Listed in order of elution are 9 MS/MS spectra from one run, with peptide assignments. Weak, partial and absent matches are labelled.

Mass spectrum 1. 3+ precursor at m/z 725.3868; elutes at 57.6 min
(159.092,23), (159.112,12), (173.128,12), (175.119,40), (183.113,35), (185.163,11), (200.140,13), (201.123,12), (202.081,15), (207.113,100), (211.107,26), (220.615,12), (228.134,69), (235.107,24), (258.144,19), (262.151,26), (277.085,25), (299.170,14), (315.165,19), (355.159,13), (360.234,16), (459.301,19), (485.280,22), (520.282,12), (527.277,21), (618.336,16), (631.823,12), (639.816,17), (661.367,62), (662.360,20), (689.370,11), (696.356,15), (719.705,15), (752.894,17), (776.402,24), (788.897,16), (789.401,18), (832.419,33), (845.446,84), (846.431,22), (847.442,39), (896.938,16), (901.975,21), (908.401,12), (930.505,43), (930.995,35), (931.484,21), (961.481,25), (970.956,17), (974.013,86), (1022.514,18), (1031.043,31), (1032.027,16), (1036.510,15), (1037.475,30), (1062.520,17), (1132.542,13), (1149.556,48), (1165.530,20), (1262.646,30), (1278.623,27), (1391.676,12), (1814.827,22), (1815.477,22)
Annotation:
- y1+, 175.12
- y2+, 262.15
- y7+, 908.40
- y8+, 1037.48
- y9+, 1165.53
- y10+, 1278.62
- y10++, 639.82
- y11++, 696.36
- y12++, 752.89
- y14++, 845.45
- y15++, 901.98
- y16++, 930.51
- y17++, 974.01
- y18++, 1031.04
- b2+, 228.13
- b3+, 315.17
- b5+, 485.28
- y18-NH3++, 1022.51
- b2-NH3+, 211.11
- b4-NH3+, 355.16
- a2+, 200.14
- precursor-NH3+++, 719.71
- internal NS, 202.08
- internal KE, 258.14
- internal LGQ, 299.17
Candidate: LNSGLGQLILKEEMEKESR
ID confidence: 0.99
Calculated monoisotopic mass: 2173.1413 Da
Bond coverage: 13 of 18
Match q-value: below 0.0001
Protein: Actin-binding LIM protein 1 (ABLIM1, O14639)
Probable second peptide in the scan: SFM[+15.9949]ESGGTVLSTNWSDVGKR [z=3] - b2+ 235.11, y3+ 360.23, y4+ 459.30, y6+ 661.37, y7+ 847.44, y8+ 961.48, y10+ 1149.56, y11+ 1262.65

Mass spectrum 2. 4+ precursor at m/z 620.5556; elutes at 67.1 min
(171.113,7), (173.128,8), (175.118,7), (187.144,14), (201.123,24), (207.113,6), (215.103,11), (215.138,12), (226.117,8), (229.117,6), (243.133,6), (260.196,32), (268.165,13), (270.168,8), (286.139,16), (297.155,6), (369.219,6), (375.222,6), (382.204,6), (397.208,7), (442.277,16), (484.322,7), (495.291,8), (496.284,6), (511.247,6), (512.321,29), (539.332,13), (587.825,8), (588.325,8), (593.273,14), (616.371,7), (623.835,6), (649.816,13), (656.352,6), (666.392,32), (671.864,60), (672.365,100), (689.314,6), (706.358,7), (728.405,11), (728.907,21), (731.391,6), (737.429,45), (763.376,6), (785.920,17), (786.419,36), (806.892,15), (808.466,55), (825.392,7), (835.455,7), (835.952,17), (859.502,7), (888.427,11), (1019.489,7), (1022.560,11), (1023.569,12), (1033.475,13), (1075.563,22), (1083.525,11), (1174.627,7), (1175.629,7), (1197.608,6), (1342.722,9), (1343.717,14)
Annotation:
- y1+, 175.12
- y9++, 593.27
- y10++, 649.82
- y11++, 706.36
- y12++, 763.38
- y13++, 806.89
- y14++, 888.43
- b2+, 201.12
- a2+, 173.13
Candidate: VTLENFYSNLIAQHEEREMR
ID confidence: 0.90
Calculated monoisotopic mass: 2478.1962 Da
Bond coverage: 8 of 19
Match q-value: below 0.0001
Protein: Serine/threonine-protein kinase 38 (STK38, Q15208)

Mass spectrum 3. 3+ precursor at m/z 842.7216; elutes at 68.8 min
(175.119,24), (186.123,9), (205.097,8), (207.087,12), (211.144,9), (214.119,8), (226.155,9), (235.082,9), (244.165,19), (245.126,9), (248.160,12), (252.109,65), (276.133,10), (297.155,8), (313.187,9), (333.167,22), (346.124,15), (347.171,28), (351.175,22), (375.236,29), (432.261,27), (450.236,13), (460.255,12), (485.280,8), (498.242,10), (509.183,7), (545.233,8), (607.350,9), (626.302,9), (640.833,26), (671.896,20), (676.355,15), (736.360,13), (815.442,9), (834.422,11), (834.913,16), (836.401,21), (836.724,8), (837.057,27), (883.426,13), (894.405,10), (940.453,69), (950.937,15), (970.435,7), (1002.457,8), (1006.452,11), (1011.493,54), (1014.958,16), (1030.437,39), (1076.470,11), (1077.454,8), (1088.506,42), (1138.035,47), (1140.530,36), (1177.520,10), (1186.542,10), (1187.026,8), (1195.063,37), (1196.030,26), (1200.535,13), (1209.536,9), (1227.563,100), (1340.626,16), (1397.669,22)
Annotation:
- y1+, 175.12
- y3+, 375.24
- y6+, 676.36
- y11++, 640.83
- y14++, 836.40
- y16++, 950.94
- y17++, 1014.96
- y18++, 1088.51
- y19++, 1138.04
- y20++, 1195.06
- b2+, 252.11
- b3+, 351.18
- b4+, 498.24
- b5+, 626.30
- b18++, 1076.47
- y2-NH3+, 245.13
- y17-NH3++, 1006.45
- y20-NH3++, 1186.54
- b2-NH3+, 235.08
- b3-H2O+, 333.17
- precursor-H2O+++, 836.72
- precursor-NH3+++, 837.06
Candidate: HNVFQNDEFDVFSRDSVDLSR
ID confidence: 0.90
Calculated monoisotopic mass: 2525.1571 Da
Bond coverage: 10 of 20
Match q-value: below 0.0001
Protein: Activating signal cointegrator 1 complex subunit 2 (ASCC2, Q9H1I8)

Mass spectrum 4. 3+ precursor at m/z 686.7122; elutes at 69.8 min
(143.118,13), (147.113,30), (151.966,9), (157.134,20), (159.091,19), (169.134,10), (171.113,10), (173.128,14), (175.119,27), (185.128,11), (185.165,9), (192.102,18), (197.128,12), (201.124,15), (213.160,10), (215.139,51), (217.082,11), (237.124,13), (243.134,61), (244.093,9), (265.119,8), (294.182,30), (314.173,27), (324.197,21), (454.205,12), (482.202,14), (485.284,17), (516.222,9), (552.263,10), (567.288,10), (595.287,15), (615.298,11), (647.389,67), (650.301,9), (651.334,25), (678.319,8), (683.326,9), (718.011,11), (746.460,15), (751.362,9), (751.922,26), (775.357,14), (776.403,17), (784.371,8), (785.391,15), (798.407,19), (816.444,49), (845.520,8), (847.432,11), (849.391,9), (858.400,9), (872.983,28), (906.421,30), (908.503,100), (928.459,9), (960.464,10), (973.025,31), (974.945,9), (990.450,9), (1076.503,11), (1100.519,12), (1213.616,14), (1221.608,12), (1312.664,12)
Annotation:
- y1+, 175.12
- y5+, 647.39
- y5++, 324.20
- y6+, 746.46
- y7+, 845.52
- y13++, 751.92
- y14++, 816.44
- y15++, 872.98
- y16++, 908.50
- y17++, 973.03
- b2+, 243.13
- b3+, 314.17
- b10+, 1100.52
- b11+, 1213.62
- b12+, 1312.66
- a2+, 215.14
- internal AI-CO, 157.13
- internal VP-CO, 169.13
- internal AI, 185.13
- internal IV-CO, 185.17
- internal VP, 197.13
- internal IV, 213.16
Candidate: IEAIEGSREDIVVPVYLR
ID confidence: 0.99
Calculated monoisotopic mass: 2057.1157 Da
Bond coverage: 10 of 17
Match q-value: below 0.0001
Protein: Ubiquitin carboxyl-terminal hydrolase 11 (USP11, P51784)

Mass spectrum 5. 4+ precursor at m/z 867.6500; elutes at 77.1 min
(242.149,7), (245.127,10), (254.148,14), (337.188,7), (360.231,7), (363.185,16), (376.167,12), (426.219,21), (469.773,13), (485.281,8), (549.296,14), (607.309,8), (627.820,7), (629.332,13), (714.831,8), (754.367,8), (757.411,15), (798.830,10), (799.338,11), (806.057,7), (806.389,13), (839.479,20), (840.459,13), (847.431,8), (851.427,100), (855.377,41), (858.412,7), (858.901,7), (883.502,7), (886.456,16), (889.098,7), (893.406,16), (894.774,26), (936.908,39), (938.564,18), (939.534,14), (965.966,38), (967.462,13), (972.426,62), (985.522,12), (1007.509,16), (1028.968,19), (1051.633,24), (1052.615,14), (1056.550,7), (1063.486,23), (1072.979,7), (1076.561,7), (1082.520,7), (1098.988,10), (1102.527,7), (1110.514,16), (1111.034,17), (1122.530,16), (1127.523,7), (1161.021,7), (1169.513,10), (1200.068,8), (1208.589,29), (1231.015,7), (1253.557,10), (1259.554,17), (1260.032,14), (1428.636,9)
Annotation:
- y3+, 363.19
- y5+, 607.31
- y6+, 754.37
- y7+, 851.43
- y7++, 426.22
- y9+, 1007.51
- y10+, 1122.53
- b13++, 798.83
- b14++, 855.38
- b15++, 936.91
- b16++, 972.43
- b17++, 1028.97
- b21++, 1231.02
- b22++, 1259.55
- y21-NH3++, 1161.02
- b18-H2O++, 1063.49
- b19-H2O++, 1098.99
- internal PF, 245.13
- internal GVP, 254.15
- internal PFM, 376.17
- b13++ isotope, 799.34
Candidate: NSTRTDYEYQHSNLYAISAMDGVPFMISEK
ID confidence: 0.90
Calculated monoisotopic mass: 3466.5810 Da
Bond coverage: 12 of 29
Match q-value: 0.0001
Protein: Multivesicular body subunit 12B (MVB12B, Q9H7P6)

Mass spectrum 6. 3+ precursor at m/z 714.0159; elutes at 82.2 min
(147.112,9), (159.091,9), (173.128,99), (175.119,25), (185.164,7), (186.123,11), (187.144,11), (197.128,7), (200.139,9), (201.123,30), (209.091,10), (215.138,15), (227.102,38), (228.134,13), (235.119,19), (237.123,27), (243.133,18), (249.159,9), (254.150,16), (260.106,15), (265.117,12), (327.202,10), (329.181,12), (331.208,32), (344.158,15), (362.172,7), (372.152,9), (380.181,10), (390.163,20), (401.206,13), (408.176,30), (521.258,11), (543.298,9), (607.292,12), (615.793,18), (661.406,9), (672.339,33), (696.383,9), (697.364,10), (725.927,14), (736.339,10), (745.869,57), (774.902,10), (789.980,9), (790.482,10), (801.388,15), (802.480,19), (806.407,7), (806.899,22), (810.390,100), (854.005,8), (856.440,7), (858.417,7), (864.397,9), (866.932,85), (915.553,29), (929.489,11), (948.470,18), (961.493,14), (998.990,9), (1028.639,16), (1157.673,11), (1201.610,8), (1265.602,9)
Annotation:
- y1+, 175.12
- y3+, 331.21
- y10++, 615.79
- y11++, 672.34
- y12++, 745.87
- y13++, 810.39
- y14++, 866.93
- y15++, 948.47
- y16++, 998.99
- b3+, 408.18
- b4+, 521.26
- y13-H2O++, 801.39
- y14-NH3++, 858.42
- b2-H2O+, 227.10
- b3-H2O+, 390.16
- a3+, 380.18
- internal LE-CO, 215.14
- internal TY-CO, 237.12
- internal LE, 243.13
- internal TY, 265.12
- internal QNE, 372.15
Candidate: [+42.0106]-TTYLEFIQQNEERDGVR
ID confidence: 0.99
Calculated monoisotopic mass: 2139.0233 Da
Bond coverage: 9 of 16
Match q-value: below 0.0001
Protein: Protein transport protein Sec23A (SEC23A, Q15436)

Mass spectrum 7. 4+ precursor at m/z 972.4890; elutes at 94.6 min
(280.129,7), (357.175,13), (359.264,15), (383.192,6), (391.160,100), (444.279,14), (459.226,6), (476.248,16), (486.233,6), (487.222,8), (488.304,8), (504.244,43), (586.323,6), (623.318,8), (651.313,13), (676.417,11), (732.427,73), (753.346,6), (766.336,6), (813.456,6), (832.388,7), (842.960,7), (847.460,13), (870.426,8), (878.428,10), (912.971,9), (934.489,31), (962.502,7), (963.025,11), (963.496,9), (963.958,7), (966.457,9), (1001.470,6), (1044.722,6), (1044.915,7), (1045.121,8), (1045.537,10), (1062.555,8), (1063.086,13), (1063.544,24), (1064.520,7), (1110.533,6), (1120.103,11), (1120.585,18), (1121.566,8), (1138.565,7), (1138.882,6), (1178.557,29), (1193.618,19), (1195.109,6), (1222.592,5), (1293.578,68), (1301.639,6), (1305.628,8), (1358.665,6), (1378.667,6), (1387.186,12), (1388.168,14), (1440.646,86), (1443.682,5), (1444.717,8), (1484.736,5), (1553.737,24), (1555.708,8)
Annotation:
- y5+, 676.42
- y6+, 813.46
- y14++, 912.97
- y15++, 962.50
- y17++, 1062.56
- y18++, 1120.10
- y19++, 1193.62
- y21++, 1301.64
- y22++, 1358.67
- y23++, 1387.19
- b8+, 870.43
- b9+, 1001.47
- y23-NH3++, 1378.67
- b7-H2O+, 753.35
Candidate: VQQEGQTVMLGNSEFDSLVDLISYYEKHPLYRK
ID confidence: 0.90
Calculated monoisotopic mass: 3885.9247 Da
Bond coverage: 12 of 32
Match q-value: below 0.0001
Protein: 1-phosphatidylinositol 4,5-bisphosphate phosphodiesterase gamma-1 (PLCG1, P19174)

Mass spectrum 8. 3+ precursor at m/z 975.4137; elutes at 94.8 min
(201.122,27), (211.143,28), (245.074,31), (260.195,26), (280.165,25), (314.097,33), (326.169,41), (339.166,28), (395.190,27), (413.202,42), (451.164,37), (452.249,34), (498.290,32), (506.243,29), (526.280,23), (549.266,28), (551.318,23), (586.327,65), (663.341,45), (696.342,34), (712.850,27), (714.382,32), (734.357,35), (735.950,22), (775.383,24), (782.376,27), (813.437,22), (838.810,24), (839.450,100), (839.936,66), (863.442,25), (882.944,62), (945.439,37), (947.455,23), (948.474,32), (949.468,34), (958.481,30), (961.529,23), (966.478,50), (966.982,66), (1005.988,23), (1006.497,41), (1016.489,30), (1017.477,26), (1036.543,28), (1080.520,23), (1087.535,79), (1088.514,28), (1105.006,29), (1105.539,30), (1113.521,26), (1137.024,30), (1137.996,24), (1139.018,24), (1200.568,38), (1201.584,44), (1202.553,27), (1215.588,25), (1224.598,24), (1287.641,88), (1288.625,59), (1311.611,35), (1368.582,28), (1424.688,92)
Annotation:
- y2+, 260.20
- y5+, 549.27
- y6+, 696.34
- y14++, 839.45
- y15++, 882.94
- y16++, 948.47
- y17++, 1005.99
- y19++, 1137.02
- y17++ isotope, 1006.50
Candidate: [+42.0106]-MEDSM[+15.9949]DM[+15.9949]DMSPLRPQNYLFGCELK
ID confidence: 0.50
Also possible: [+42.0106]-M[+15.9949]EDSMDM[+15.9949]DMSPLRPQNYLFGCELK 0.30; [+42.0106]-M[+15.9949]EDSM[+15.9949]DMDMSPLRPQNYLFGCELK 0.05
The fragments leave the site open.
Protein: Nucleophosmin (NPM1, P06748)

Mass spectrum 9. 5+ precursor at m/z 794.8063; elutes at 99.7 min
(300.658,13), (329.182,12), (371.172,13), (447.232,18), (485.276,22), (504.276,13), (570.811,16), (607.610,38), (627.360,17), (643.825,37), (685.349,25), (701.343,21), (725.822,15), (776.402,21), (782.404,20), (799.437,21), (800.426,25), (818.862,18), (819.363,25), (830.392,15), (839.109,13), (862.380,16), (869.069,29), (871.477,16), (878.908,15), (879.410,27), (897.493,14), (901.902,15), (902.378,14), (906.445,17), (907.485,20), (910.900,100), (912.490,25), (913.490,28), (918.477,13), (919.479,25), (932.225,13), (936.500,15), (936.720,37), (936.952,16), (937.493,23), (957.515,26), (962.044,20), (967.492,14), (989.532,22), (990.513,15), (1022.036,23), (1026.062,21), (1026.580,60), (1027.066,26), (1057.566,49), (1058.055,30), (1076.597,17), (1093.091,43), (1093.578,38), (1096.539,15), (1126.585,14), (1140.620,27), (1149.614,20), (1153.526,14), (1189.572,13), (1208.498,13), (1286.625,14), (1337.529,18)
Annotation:
- y3+, 447.23
- y9+, 1208.50
- y11++, 725.82
- y12++, 818.86
- y13++, 862.38
- y14++, 910.90
- y14+++, 607.61
- y22+++, 906.45
- b7+, 799.44
- b10+, 1140.62
- b10++, 570.81
- b11++, 627.36
- b18++, 1026.06
- y14-CH4SO++, 878.91
- y14-H2O++, 901.90
- y14-NH3++, 902.38
- b7-NH3+, 782.40
- internal NIT, 329.18
- internal PSW, 371.17
- y12++ isotope, 819.36
- y14-CH4SO++ isotope, 879.41
Candidate: NINITKDLLDLLVEAKQEVPSWLENM[+15.9949]AYEHHYK
ID confidence: 0.90
Calculated monoisotopic mass: 3968.9982 Da
Bond coverage: 10 of 32
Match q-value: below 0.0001
Protein: ATP-dependent RNA helicase DDX3X (DDX3X, O00571)

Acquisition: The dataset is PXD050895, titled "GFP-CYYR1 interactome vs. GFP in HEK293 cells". The sample comes from Homo sapiens. The study asks which proteins interact with the previously uncharacterised protein CYYR1. HEK293 cells were transfected with GFP-CYYR1 or GFP alone, and lysates were purified on GFP-Trap resin and compared by label-free quantitative proteomics, with five biological replicates per condition. Sample details: strain: HEK293; material: cell lysate; extract: GFP-Trap affinity pull-down. For digestion, trypsin was used. Acquisition: HCD on Q Exactive HF-X.